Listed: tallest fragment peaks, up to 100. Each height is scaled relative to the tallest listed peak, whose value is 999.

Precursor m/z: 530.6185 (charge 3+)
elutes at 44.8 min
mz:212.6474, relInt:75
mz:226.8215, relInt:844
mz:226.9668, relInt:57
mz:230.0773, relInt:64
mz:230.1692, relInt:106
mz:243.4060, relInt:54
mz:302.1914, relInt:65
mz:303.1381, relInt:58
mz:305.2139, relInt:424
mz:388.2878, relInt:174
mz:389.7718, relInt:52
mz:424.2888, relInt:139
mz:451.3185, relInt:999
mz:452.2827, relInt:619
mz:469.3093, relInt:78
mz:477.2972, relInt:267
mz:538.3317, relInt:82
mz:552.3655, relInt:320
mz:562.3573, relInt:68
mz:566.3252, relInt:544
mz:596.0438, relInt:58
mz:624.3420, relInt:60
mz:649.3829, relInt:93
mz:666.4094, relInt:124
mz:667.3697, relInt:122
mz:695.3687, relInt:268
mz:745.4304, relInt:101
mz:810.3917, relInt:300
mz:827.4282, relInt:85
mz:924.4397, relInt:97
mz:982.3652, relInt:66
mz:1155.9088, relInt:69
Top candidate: [TMTpro]-FNEDNNTK[TMTpro]
P(correct): 0.99
Close rivals: none in contention
Mods: a TMTpro tag on the N-terminus and a TMTpro tag on K8
Formula: C56[13C]14H110N14[15N]4O23
Error: -0.4 ppm
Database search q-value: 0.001
Protein match: Cis/trans isomerase (cti, Q6MMH8)
Protein positions: 598-605
Protein's organism: Bdellovibrio bacteriovorus
Observed mass: 1588.834 Da
Order not shown by the fragments: none
Annotation: int DN = 230.0773, intact tag = 305.2139, a1 = 424.2888, y1 = 451.3185, b1 = 452.2827, a2 = 538.3317, y2 = 552.3655, b2 = 566.3252, y3-NH3 = 649.3829, y3 = 666.4094, a3 = 667.3697, b3 = 695.3687, b4 = 810.3917, b5 = 924.4397

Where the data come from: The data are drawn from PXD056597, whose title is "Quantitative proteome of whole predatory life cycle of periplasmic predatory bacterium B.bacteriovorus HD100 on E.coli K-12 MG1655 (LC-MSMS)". Species sampled: Bdellovibrio bacteriovorus HD100. The sample: strain: HD100 and K-12 MG1655; material: cell pellet; genotype: wild type; medium: Ca/HEPES buffer. Proteins were digested with trypsin. Mass spectrometer used: Orbitrap Fusion Lumos.